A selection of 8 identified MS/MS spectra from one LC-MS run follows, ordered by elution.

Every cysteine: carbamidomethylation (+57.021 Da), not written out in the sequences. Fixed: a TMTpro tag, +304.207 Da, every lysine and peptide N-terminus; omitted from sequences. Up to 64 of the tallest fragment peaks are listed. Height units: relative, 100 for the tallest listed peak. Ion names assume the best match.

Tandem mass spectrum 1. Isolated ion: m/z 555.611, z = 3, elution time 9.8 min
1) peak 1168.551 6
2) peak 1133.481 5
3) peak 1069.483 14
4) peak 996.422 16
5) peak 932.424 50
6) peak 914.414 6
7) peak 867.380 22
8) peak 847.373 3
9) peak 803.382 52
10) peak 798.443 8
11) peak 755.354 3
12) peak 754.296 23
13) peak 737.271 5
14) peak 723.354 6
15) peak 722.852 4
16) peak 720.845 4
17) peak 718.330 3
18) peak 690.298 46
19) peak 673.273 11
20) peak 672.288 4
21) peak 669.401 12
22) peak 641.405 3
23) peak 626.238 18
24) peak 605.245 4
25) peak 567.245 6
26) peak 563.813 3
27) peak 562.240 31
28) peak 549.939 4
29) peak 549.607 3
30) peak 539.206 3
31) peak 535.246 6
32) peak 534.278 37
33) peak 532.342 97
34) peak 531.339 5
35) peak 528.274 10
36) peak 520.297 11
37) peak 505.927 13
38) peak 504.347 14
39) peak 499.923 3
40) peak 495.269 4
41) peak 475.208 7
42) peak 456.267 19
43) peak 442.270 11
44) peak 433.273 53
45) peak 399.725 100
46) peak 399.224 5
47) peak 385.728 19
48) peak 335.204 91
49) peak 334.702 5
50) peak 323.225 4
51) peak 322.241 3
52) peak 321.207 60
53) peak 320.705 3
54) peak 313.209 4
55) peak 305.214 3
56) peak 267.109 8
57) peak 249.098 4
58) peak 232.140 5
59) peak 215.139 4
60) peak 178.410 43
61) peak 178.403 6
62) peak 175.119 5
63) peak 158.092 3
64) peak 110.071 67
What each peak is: 175.119 = y1, 232.140 = y2, 539.206 = y4, 626.238 = y5, 754.296 = y6, 867.380 = y7, 996.422 = y8, 1133.481 = y9, 567.245 = y9²⁺, 433.273 = b1, 532.342 = b2, 669.401 = b3, 335.204 = b3²⁺, 798.443 = b4, 399.725 = b4²⁺, 456.267 = b5²⁺, 520.297 = b6²⁺, 563.813 = b7²⁺, 158.092 = y1-NH3, 475.208 = y4-CH4SO, 562.240 = y5-CH4SO, 690.298 = y6-CH4SO, 737.271 = y6-NH3, 803.382 = y7-CH4SO, 932.424 = y8-CH4SO, 1069.483 = y9-CH4SO, 535.246 = y9-CH4SO²⁺, 1168.551 = y10-CH4SO, 504.347 = a2, 641.405 = a3, 534.278 = parent-CH4SO³⁺, 549.607 = parent-H2O³⁺, 549.939 = parent-NH3³⁺, 249.098 = internal HE-H2O, 267.109 = internal HE, 110.071 = H immonium, 305.214 = cleaved tag
Possible peptides:
#1 QVHEIQSCM(ox)GR, 0.99
PTMs: oxidation on M9; Chemical formula: C61[13C]7H114N20[15N]2O22S2

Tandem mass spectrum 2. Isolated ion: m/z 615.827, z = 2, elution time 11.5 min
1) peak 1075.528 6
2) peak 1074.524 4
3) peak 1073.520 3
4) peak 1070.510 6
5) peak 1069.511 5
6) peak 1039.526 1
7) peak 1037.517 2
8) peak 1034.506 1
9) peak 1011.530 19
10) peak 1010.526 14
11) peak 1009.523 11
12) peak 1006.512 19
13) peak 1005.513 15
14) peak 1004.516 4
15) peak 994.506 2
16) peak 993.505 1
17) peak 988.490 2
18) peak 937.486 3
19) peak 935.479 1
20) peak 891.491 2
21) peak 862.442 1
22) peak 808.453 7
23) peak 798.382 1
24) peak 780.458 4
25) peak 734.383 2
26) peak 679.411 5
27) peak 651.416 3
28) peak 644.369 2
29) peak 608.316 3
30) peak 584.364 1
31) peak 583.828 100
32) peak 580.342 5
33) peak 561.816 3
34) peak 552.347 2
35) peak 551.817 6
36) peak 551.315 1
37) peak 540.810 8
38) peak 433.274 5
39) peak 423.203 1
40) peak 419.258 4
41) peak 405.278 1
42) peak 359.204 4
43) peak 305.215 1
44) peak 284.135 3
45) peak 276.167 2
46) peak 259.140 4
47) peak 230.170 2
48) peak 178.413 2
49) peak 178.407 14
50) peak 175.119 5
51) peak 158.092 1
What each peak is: 175.119 = y1, 276.167 = y2, 423.203 = y3, 798.382 = y6, 433.274 = b1, 580.342 = b2, 679.411 = b3, 808.453 = b4, 158.092 = y1-NH3, 259.140 = y2-NH3, 359.204 = y3-CH4SO, 734.383 = y6-CH4SO, 891.491 = b5-CH4SO, 937.486 = b5-H2O, 405.278 = a1, 552.347 = a2, 651.416 = a3, 780.458 = a4, 583.828 = parent-CH4SO²⁺, 305.215 = cleaved tag
Possible peptides:
#1 QFVEM(ox)TR, 0.90
PTMs: oxidation on M5; Chemical formula: C47[13C]7H88N12[15N]2O16S

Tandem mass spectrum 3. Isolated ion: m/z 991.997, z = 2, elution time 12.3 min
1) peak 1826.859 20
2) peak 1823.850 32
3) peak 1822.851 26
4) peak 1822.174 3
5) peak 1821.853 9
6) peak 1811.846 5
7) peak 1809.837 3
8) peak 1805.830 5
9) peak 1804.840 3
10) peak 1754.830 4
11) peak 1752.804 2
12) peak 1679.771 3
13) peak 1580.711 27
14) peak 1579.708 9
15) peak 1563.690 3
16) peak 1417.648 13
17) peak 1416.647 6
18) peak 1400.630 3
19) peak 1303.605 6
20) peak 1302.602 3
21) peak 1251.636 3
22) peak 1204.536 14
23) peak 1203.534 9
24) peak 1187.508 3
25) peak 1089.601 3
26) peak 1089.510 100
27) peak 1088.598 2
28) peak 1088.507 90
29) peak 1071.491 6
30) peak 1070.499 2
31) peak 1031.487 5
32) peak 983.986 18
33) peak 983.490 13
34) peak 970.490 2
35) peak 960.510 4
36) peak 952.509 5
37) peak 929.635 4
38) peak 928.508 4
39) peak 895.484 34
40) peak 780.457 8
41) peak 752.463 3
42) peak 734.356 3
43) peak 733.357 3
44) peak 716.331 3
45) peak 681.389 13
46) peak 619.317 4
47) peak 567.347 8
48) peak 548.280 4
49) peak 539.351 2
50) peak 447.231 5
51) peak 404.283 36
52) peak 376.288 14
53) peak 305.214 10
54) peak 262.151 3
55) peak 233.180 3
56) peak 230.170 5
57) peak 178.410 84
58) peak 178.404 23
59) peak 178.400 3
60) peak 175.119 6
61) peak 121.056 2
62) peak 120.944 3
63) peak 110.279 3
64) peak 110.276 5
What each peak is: 175.119 = y1, 262.151 = y2, 447.231 = y4, 548.280 = y5, 619.317 = y6, 733.357 = y7, 1031.487 = y10, 1088.507 = y11, 1203.534 = y12, 1302.602 = y13, 1416.647 = y14, 1579.708 = y15, 404.283 = b1, 567.347 = b2, 681.389 = b3, 780.457 = b4, 895.484 = b5, 952.509 = b6, 716.331 = y7-NH3, 1070.499 = y11-H2O, 1071.491 = y11-NH3, 376.288 = a1, 539.351 = a2, 752.463 = a4, 983.490 = parent-NH3²⁺, 305.214 = cleaved tag, 983.986 = parent-NH3²⁺+i, 1089.510 = y11+i
Possible peptides:
#1 VYNVDGPSNNATGQSR, 0.99
PTMs: only the fixed ones; Chemical formula: C76[13C]7H132N24[15N]2O30

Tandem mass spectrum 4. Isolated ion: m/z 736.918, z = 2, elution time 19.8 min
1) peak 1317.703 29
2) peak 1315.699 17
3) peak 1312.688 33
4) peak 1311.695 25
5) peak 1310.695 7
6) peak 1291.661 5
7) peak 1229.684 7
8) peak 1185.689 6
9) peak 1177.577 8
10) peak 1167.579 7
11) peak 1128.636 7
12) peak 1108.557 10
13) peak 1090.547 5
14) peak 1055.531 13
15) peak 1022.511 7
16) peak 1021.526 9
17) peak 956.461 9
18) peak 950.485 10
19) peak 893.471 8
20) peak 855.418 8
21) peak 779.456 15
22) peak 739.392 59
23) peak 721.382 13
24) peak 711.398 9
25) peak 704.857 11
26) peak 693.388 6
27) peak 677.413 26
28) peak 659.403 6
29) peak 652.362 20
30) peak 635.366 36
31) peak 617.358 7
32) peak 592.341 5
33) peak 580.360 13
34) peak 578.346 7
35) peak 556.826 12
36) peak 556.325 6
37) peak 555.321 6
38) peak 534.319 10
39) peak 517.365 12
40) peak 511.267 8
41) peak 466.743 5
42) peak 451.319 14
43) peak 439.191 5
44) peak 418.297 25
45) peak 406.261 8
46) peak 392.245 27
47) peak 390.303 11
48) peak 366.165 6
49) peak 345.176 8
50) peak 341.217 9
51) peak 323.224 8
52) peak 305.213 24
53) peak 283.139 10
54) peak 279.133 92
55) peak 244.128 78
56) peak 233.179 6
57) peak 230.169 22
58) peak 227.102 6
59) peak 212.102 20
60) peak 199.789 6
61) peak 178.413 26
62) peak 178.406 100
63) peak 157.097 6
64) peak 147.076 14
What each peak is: 451.319 = y1, 580.360 = y2, 855.418 = y4, 956.461 = y5, 1055.531 = y6, 418.297 = b1, 517.365 = b2, 893.471 = b5, 1022.511 = b6, 390.303 = a1, 305.213 = cleaved tag
Possible peptides:
#1 IVTCDEK, 0.90
PTMs: only the fixed ones; Chemical formula: C51[13C]14H111N11[15N]4O20S

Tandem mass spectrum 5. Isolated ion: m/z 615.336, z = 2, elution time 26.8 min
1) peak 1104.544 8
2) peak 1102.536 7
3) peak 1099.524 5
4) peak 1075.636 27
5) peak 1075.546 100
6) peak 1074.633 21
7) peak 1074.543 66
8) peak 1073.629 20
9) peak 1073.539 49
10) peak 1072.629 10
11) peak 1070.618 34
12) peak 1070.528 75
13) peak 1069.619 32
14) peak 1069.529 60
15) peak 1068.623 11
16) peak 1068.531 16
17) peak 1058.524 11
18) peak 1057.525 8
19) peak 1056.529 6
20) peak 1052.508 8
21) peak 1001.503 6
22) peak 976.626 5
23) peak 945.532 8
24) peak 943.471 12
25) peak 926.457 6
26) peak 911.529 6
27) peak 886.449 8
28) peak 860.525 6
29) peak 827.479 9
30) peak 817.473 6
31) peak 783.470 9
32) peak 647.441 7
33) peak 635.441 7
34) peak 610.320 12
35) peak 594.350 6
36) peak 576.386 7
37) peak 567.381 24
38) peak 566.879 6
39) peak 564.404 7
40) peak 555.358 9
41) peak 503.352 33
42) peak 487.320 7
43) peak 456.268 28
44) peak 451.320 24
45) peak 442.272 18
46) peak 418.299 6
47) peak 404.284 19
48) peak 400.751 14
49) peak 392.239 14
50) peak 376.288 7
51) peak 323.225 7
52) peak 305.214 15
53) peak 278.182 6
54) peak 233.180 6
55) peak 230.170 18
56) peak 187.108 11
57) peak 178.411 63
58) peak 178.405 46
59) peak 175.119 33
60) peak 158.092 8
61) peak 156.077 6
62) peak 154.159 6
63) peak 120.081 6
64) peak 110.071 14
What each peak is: 175.119 = y1, 392.239 = b1, 610.320 = b3, 158.092 = y1-NH3, 120.081 = F immonium, 305.214 = cleaved tag
Possible peptides:
#1 SMSFQGIR, 0.90
PTMs: only the fixed ones; Chemical formula: C47[13C]7H89N13[15N]2O15S

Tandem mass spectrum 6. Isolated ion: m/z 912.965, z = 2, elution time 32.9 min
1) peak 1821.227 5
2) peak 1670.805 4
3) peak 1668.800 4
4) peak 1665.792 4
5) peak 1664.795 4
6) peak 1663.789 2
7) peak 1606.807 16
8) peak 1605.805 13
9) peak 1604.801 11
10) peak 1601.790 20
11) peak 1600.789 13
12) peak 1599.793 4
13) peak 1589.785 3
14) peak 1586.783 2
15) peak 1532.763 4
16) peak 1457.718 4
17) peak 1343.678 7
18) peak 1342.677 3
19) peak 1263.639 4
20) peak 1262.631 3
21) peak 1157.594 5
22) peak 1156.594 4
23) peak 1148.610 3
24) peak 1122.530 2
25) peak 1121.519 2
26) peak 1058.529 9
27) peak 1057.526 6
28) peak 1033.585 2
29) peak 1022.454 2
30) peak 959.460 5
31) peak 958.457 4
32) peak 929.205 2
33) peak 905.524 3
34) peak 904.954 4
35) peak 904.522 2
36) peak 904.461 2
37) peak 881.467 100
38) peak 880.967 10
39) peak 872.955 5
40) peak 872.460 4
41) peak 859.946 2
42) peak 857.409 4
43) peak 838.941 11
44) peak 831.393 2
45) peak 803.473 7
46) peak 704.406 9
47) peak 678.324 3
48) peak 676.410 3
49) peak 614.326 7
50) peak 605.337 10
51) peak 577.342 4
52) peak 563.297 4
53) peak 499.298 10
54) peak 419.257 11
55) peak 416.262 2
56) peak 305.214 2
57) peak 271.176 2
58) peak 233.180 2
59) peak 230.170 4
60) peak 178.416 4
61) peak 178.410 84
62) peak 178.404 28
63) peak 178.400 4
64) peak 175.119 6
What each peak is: 175.119 = y1, 416.262 = y3, 563.297 = y4, 678.324 = y5, 1022.454 = y9, 1121.519 = y10, 419.257 = b1, 605.337 = b2, 704.406 = b3, 803.473 = b4, 904.522 = b5, 1262.631 = b9, 271.176 = y2-NH3, 499.298 = y4-CH4SO, 614.326 = y5-CH4SO, 857.409 = y8-CH4SO, 958.457 = y9-CH4SO, 1057.526 = y10-CH4SO, 1156.594 = y11-CH4SO, 1342.677 = y12-CH4SO, 577.342 = a2, 676.410 = a3, 880.967 = parent-CH4SO²⁺, 305.214 = cleaved tag, 959.460 = y9-CH4SO+i, 1122.530 = y10+i, 1157.594 = y11-CH4SO+i
Possible peptides:
#1 NWVVTGADDM(ox)QIR, 0.90
PTMs: oxidation on M10; Chemical formula: C72[13C]7H126N20[15N]2O25S

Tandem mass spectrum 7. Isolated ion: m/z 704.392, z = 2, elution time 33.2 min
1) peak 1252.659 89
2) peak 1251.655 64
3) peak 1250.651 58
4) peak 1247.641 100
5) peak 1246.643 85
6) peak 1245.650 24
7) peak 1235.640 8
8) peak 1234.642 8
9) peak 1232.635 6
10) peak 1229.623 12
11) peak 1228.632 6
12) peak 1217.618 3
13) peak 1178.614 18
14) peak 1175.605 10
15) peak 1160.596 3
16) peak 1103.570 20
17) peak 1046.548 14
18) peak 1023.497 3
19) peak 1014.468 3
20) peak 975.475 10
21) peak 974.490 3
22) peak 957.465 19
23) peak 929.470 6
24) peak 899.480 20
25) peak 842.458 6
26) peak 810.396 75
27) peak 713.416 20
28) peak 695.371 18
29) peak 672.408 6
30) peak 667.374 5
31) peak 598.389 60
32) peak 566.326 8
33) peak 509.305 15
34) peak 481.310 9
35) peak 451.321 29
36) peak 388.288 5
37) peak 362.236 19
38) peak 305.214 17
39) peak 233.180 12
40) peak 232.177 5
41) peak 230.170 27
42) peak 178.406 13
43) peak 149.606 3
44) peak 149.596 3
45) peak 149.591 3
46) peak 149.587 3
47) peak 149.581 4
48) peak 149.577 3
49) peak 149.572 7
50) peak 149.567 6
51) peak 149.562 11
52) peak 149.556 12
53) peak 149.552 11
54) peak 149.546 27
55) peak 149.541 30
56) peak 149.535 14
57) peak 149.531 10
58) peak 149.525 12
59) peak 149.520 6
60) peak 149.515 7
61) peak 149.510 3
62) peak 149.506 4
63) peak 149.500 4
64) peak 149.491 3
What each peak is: 451.321 = y1, 598.389 = y2, 713.416 = y3, 842.458 = y4, 899.480 = y5, 1046.548 = y6, 362.236 = b1, 509.305 = b2, 566.326 = b3, 695.371 = b4, 810.396 = b5, 957.465 = b6, 481.310 = a2, 667.374 = a4, 929.470 = a6, 305.214 = cleaved tag
Possible peptides:
#1 GFGEDFK, 0.99
PTMs: only the fixed ones; Chemical formula: C53[13C]14H100N10[15N]4O18

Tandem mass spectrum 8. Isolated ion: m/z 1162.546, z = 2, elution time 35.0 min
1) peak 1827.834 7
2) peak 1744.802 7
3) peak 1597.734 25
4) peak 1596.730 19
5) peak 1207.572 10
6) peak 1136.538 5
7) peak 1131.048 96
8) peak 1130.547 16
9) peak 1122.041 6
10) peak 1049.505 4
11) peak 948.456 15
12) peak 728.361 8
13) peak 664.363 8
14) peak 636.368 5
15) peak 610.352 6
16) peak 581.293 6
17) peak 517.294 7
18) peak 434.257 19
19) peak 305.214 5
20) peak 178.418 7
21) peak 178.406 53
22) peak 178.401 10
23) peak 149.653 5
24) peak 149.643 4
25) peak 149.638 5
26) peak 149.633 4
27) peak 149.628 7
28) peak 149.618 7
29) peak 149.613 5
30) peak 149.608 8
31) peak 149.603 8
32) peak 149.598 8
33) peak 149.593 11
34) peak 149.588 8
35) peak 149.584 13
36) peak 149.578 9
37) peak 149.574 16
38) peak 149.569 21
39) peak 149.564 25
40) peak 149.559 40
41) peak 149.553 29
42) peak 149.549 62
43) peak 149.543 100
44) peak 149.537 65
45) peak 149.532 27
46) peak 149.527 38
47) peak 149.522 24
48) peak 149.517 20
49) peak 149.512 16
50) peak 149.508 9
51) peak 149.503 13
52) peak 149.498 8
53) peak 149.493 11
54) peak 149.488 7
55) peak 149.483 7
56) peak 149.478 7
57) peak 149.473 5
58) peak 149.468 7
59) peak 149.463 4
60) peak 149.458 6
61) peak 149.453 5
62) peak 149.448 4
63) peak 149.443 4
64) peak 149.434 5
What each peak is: 948.456 = y9, 1049.505 = y10, 1136.538 = y11, 1207.572 = y12, 1596.730 = y15, 434.257 = b1, 581.293 = b2, 728.361 = b3, 517.294 = b2-CH4SO, 664.363 = b3-CH4SO, 1130.547 = parent-CH4SO²⁺, 305.214 = cleaved tag, 1597.734 = y15+i
Possible peptides:
#1 EM(ox)FPYEASTPTGISASCR, 0.90
PTMs: oxidation on M2; Chemical formula: C93[13C]7H155N23[15N]2O34S2

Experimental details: The origin of the sample is Homo sapiens. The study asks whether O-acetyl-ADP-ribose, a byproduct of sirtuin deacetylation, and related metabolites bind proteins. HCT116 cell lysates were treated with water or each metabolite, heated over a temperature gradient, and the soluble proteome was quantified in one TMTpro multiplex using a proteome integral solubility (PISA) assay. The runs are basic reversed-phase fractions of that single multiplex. Experimental condition: strain: HCT116; material: cell lysate; extract: soluble fraction after 48-58 °C heat gradient; multiplexed treatments: water control, O-acetyl-ADP-ribose, ADP-ribose, nicotinamide, NAD, AMP (1 mM each). Digestion: trypsin. Data were collected with HCD fragmentation on Orbitrap Fusion Lumos.